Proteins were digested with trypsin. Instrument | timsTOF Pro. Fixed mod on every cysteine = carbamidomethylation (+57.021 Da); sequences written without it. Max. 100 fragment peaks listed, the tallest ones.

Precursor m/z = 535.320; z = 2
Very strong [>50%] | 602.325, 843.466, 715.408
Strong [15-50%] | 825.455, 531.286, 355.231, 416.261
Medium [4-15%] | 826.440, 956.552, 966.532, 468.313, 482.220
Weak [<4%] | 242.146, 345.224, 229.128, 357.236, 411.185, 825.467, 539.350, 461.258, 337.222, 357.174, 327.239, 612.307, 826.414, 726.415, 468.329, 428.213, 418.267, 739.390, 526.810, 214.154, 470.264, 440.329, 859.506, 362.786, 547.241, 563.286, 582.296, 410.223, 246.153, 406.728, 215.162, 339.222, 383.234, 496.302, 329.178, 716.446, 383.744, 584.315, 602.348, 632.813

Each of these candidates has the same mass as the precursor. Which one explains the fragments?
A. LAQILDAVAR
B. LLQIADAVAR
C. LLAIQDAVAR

LLQIADAVAR, labeled B. Count of matched b and y ions: 6 for A, 11 for B and 7 for C.

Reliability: 99%
Marked peaks: y2-NH3 229.128, y2 246.153, a3 327.239, b3-H2O 337.222, y3 345.224, b3 355.231, int. ADAV 357.174, y4 416.261, int. QIAD 428.213, b4 468.313, y9-NH3++ 470.264, parent-NH3++ 526.810, y5 531.286, b5 539.350, y6-H2O 584.315, y6 602.325, y7 715.408, y8-H2O 825.455, y8-NH3 826.440, y8 843.466, y9 956.552